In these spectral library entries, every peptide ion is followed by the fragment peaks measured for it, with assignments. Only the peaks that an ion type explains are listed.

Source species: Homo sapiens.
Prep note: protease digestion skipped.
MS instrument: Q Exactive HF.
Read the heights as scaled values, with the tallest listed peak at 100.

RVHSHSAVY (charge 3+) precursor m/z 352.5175
110.07(10) [imm H],
136.08(56) [imm Y],
182.08(47) [y1+],
225.10(3) [internal HS],
393.24(7) [b3+],
480.27(7) [b4+],
589.33(34) [a5+],
599.32(14) [b5-H2O+],
617.33(35) [b5+],
676.37(13) [a6+],
686.35(100) [b6-H2O+],
704.37(73) [b6+],
747.40(12) [a7+],
757.39(67) [b7-H2O+],
775.40(52) [b7+]
P(correct): 99%